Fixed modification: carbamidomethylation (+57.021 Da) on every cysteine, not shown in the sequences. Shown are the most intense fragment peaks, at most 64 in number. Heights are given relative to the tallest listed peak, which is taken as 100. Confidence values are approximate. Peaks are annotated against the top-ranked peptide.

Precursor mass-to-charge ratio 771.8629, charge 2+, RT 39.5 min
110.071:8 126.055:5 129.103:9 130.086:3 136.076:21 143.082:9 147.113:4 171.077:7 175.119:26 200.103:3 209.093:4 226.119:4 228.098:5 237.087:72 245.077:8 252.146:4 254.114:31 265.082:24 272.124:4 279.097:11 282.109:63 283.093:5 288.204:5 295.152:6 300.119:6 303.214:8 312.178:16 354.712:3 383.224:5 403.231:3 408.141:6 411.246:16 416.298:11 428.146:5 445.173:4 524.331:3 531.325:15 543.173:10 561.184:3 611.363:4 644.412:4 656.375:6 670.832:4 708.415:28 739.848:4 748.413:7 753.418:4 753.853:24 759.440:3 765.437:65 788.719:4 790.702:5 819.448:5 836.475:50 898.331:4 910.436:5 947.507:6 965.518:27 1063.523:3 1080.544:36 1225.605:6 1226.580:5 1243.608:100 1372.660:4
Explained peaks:
  175.119 y1 +R
  312.178 y2 +H
  411.246 y3 +V
  524.331 y4 +I
  611.363 y5 +S
  708.415 y6 +P
  354.712 y6++
  765.437 y7 +G
  383.224 y7++
  836.475 y8 +A
  965.518 y9 +E
  1080.544 y10 +D
  1243.608 y11 +Y
  1372.660 y12 +E
  171.077 b1 +(+42.01)-Q
  300.119 b2 +E
  295.152 y2-NH3
  748.413 y7-NH3
  819.448 y8-NH3
  947.507 y9-H2O
  1063.523 y10-NH3
  1225.605 y11-H2O
  1226.580 y11-NH3
  282.109 b2-H2O
  283.093 b2-NH3
  445.173 b3-H2O
  561.184 b4-NH3
  143.082 a1
  272.124 a2
  226.119 internal AGP
  245.077 internal DE
  279.097 internal YD
  408.141 internal EYD
  110.071 H immonium
  136.076 Y immonium
Putative IDs: {"(+42.01)-QEYDEAGPSIVHR": "99%"}
Modified residues: acetylation on the N-terminus | Molecular formula: C66H99N19O24 | Theoretical neutral mass: 1541.7110 Da | Backbone bonds with an ion: 12 of 12

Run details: The sample derives from Homo sapiens. Digest: trypsin. Fragmentation mode: HCD.